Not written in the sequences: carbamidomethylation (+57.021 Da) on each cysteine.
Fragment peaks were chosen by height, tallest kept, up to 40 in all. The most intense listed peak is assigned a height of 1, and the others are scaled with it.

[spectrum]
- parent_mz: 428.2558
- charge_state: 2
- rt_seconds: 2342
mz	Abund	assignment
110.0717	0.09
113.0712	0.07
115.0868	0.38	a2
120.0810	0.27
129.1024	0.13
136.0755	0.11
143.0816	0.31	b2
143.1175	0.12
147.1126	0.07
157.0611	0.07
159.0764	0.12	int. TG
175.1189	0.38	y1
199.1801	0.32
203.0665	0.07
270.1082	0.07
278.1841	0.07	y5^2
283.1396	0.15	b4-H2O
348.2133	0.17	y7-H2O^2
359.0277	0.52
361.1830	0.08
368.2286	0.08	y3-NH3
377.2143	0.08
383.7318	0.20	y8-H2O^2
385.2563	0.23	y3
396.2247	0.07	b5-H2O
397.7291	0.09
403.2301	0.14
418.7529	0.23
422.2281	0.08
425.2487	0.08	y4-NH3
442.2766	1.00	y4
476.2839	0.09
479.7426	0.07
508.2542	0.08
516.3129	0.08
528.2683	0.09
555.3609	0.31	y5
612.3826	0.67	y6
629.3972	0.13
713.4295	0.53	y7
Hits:
1. AATGLGPIR, probability 0.99
Chemical formula: C37H66N12O11; Calculated monoisotopic mass: 854.4974 Da; Intensity explained: 60%; Precursor neutral mass: 854.497 Da; Order taken from the database: P7-I8

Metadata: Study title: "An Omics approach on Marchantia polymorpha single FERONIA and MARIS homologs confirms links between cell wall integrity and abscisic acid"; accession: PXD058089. Species sampled: Marchantia polymorpha. The proteins underwent trypsin digestion. Instrument: Q Exactive Plus (fragmentation by HCD).